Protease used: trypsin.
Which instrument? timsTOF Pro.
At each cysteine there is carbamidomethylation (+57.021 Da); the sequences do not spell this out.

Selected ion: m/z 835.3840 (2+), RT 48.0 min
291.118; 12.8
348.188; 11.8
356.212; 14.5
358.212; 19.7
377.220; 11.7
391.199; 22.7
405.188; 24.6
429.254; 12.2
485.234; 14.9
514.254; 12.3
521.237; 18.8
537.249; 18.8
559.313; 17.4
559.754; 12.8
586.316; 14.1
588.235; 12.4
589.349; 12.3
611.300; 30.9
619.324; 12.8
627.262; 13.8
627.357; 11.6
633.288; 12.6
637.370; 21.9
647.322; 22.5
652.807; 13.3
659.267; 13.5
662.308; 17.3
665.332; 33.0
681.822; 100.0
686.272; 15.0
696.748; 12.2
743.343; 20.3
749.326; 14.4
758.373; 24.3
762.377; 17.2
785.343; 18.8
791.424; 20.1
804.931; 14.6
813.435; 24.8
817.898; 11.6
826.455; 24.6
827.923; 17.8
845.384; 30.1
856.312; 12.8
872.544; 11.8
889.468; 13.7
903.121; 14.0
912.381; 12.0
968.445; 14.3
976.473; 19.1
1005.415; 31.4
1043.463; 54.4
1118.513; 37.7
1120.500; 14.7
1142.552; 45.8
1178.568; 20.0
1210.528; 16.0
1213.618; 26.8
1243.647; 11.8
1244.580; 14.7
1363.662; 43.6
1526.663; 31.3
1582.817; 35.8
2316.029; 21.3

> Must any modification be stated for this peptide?
Nope.

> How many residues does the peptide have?
Length: 15 residues.

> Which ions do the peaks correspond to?
358.212: int(PFI) | 514.254: y5 | 559.754: y10(2+) | 611.300: y6 | 633.288: y11(2+) | 647.322: b6-H2O | 665.332: b6 | 681.822: y12(2+) | 758.373: y7 | 845.384: y8 | 912.381: b8 | 1005.415: y9 | 1118.513: y10

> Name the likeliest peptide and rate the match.
  GSYPFICSFPGHVAM: 99%